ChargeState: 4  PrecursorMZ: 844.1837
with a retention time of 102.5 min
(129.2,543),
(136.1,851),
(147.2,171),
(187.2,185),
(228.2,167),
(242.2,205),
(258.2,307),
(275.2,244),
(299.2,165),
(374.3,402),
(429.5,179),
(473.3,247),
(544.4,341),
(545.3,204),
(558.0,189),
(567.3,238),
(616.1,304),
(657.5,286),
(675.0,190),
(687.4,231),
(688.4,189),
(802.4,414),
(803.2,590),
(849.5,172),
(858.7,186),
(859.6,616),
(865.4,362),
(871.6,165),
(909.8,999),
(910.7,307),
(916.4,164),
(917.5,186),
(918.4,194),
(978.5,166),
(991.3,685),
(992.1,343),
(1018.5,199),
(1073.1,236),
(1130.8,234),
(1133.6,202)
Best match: LKETTNNGQEDYYTITELFNKDVLAVVQK, probability 0.99
PTMs: none; Elemental formula: C150H237N37O51; Monoisotopic mass: 3372.7089 Da; Error: -1.0 ppm; Intensity explained: 52%; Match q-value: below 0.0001; Protein match: Uncharacterized protein (SPN3US_0022, G5DEB5); Protein positions: 121-149; Observed mass: 3372.706 Da
Ions assigned: 909.8 -> y16++, 136.1 -> imm(Y), 991.3 -> y17++, 129.2 -> y1-H2O+, 802.4 -> y14++, 374.3 -> y3+, 544.4 -> y5+, 258.2 -> y2-NH3+, 616.1 -> b11++, 657.5 -> y6+, 473.3 -> y4+, 275.2 -> y2+, 687.4 -> b6+, 242.2 -> b2+, 147.2 -> y1+, 871.6 -> y8+

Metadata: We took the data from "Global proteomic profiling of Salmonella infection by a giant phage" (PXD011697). The sample was prepared from Salmonella phage SPN3US. Experimental condition: material: cells; medium: M9CA medium with glucose. Digestion enzyme: trypsin. Instrument for these spectra: Orbitrap Fusion Lumos. Fragments were measured at unit resolution, so match them within 0.5 m/z.